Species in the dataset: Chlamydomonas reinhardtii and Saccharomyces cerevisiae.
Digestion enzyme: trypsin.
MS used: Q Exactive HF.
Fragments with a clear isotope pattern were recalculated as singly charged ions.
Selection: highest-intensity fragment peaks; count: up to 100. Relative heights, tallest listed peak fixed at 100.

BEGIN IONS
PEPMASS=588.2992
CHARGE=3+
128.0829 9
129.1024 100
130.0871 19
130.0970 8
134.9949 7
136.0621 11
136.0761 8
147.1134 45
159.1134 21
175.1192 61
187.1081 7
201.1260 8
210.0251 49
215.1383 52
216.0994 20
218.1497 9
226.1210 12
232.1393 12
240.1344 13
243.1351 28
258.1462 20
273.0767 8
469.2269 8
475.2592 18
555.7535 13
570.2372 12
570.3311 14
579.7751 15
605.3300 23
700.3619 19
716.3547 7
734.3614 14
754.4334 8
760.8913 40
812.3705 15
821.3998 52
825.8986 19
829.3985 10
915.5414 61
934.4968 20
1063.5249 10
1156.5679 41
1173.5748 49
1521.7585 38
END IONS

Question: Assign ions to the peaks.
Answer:
| m/z | ion |
|---|---|
| 147.1134 | y1 |
| 605.3300 | y5 |
| 734.3614 | y6 |
| 821.3998 | y7 |
| 934.4968 | y8 |
| 1063.5249 | y9 |
| 760.8913 | y13²⁺ |
| 243.1351 | b2 |
| 700.3619 | b6 |
| 829.3985 | b7 |
| 579.7751 | b10²⁺ |
| 129.1024 | y1-H2O |
| 130.0871 | y1-NH3 |
| 258.1462 | y2-H2O |
| 716.3547 | y6-H2O |
| 812.3705 | b7-NH3 |
| 215.1383 | a2 |

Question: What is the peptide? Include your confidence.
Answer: LESQNKEISESNKEK
P(correct): 0.99
Also possible: none found